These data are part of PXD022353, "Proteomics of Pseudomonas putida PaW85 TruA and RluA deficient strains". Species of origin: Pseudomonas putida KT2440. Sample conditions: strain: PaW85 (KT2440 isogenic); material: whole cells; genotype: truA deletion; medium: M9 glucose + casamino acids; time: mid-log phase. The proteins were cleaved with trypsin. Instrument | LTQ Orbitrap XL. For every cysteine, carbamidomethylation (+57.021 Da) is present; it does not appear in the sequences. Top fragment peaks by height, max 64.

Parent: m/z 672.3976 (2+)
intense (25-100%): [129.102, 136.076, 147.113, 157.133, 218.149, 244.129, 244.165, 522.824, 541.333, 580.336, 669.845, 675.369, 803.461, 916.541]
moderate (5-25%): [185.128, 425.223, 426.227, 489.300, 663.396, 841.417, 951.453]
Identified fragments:
ion	m/z
y1 +K	147.113
y2 +A	218.149
y5 +GTL	489.300
y7 +AD	675.369
y8 +K	803.461
y9 +L	916.541
y10²⁺ +K	522.824
y11²⁺ +D	580.336
b2 +AI	185.128
b5 +DKL	541.333
y1-H2O	129.102
a2	157.133
p-H2O²⁺	663.396
int(DK)	244.129
Possible sequences:
#1 AIDKLKADGTLAK [uncertain, 50%]
#2 ALDKLKADGTLAK [uncertain, 50%]
Leucine and isoleucine cannot be told apart here.
Observed mass: 1342.781 Da